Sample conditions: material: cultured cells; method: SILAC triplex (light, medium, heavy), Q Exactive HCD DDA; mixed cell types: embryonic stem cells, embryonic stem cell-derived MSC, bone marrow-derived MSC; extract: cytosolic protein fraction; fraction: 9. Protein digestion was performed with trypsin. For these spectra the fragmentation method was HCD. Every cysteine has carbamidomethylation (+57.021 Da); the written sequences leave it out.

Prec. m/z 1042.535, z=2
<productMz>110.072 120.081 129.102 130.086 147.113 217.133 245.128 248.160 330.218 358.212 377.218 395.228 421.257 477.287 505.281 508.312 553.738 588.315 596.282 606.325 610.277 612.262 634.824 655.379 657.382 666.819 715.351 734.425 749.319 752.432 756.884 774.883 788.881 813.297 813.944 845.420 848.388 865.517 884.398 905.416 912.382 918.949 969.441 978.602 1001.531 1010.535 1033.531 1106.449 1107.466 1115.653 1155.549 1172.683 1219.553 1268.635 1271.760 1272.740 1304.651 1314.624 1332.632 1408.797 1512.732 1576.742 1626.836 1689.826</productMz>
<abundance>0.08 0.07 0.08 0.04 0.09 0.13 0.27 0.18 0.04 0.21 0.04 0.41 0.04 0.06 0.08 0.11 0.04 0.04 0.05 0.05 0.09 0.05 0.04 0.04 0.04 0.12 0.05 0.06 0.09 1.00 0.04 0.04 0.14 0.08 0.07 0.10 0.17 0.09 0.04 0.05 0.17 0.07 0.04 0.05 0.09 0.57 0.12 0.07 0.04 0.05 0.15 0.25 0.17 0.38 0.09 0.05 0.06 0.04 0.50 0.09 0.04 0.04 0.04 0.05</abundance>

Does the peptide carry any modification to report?
Yes: oxidation on M7.

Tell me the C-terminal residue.
K = lysine.

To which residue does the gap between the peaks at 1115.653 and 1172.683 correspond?
Here the gap is 57.030, a match for glycine (G) with its residue mass of 57.021.

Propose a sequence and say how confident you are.
GPSSEAM[+15.9949]HVGHLIPFIFTK
P(correct): 99%

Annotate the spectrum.
752.432 (y6) | 1010.535 (precursor-CH4SO^2) | 1332.632 (b13) | 395.228 (y3) | 1268.635 (b13-CH4SO) | 245.128 (int. PF) | 1172.683 (y10) | 358.212 (int. IPF) | 248.160 (y2) | 1219.553 (b12) | 848.388 (b9-CH4SO) | 912.382 (b9) | 1155.549 (b12-CH4SO) | 788.881 (b15^2) | 217.133 (int. PF-CO) | 1033.531 (precursor-H2O^2) | 666.819 (b13^2) | 508.312 (y4) | 845.420 (b16^2) | 865.517 (y7) | 147.113 (y1) | 610.277 (b12^2) | 749.319 (b8-CH4SO) | 1408.797 (y12) | 1271.760 (y11) | 505.281 (int. PFIF) | 110.072 (imm H) | 129.102 (y1-H2O) | 813.944 (y14^2) | 918.949 (b17^2) | 120.081 (imm F) | 734.425 (y6-H2O) | 978.602 (y8) | 1689.826 (b16) | 612.262 (b7-CH4SO) | 1115.653 (y9) | 606.325 (int. PFIFT) | 715.351 (b14^2) | 1314.624 (b13-H2O) | 130.086 (y1-NH3) | 655.379 (y5) | 1576.742 (b15) | 377.218 (y3-H2O) | 421.257 (int. GHLI) | 553.738 (b11^2)

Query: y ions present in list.
y1, y2, y3, y4, y5, y6, y7, y8, y9, y10, y11, y12 and y14.